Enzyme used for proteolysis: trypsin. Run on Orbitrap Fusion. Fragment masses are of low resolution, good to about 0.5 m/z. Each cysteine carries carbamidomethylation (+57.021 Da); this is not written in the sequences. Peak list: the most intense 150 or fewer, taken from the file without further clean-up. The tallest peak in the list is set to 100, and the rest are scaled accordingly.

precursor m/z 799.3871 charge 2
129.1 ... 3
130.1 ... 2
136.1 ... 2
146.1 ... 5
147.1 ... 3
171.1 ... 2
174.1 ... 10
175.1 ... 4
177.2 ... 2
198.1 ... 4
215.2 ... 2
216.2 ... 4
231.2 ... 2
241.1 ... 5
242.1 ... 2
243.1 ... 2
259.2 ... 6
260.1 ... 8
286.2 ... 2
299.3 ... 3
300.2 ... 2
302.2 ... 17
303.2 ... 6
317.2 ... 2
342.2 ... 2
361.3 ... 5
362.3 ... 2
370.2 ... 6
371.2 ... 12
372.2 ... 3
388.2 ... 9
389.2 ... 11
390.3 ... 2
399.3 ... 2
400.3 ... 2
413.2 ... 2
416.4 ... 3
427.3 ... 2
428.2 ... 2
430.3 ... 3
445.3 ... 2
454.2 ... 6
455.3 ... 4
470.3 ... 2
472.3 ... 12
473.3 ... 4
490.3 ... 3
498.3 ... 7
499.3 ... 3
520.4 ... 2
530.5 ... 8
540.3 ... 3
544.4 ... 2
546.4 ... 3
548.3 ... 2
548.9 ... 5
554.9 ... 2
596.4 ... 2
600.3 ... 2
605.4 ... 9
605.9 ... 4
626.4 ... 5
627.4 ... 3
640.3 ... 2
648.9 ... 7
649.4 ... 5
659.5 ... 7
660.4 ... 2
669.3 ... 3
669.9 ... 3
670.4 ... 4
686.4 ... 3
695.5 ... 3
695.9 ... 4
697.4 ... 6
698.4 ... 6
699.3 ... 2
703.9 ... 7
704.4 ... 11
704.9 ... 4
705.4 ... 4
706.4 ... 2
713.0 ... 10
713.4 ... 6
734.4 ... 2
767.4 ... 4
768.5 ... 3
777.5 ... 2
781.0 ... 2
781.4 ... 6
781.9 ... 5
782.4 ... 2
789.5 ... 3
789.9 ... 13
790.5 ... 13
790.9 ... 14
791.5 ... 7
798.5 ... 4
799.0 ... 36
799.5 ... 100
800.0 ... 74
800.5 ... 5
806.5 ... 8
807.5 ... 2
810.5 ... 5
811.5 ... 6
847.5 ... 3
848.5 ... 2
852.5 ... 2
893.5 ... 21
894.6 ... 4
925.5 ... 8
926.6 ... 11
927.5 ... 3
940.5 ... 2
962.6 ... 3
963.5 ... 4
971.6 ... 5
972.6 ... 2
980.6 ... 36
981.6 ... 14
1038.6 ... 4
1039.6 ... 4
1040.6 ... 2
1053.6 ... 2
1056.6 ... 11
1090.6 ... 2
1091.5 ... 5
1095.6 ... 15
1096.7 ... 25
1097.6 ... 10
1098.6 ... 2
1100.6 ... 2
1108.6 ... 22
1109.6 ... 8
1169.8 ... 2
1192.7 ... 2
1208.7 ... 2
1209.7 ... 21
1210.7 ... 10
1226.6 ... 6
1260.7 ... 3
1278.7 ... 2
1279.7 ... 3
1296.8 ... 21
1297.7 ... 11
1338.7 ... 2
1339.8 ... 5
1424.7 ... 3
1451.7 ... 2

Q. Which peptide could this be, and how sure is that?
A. [+42.0106]-MQSTQSSFENLRK
How sure: firm

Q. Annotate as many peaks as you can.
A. 129.1: y1-H2O | 146.1: a1 | 174.1: b1 | 286.2: y2-NH3 | 302.2: b2 | 361.3: a3 | 371.2: b3-H2O | 389.2: b3 | 390.3: b3 M+1 | 399.3: y3-NH3 | 416.4: y3 | 472.3: b4-H2O | 490.3: b4 | 530.5: y4 | 554.9: y9 2+ | 600.3: b5-H2O | 605.4: y10 2+ | 648.9: y11 2+ | 659.5: y5 | 660.4: y5 M+1 | 713.0: y12 2+ | 789.5: y6-NH3 | 789.9: prec-H2O 2+ | 806.5: y6 | 807.5: y6 M+1 | 893.5: y7 | 894.6: y7 M+1 | 962.6: y8-H2O | 980.6: y8 | 981.6: y8 M+1 | 1090.6: y9-H2O | 1108.6: y9 | 1109.6: y9 M+1 | 1192.7: y10-NH3 | 1209.7: y10 | 1210.7: y10 M+1 | 1279.7: y11-NH3 | 1296.8: y11 | 1297.7: y11 M+1 | 1424.7: y12 | 1451.7: b12

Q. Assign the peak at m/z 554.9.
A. The identity of the m/z 554.9 peak is y9 2+: the last 9 residues (QSSFENLRK), charge 2+.

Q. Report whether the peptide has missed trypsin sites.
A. 1, C-terminal to R12.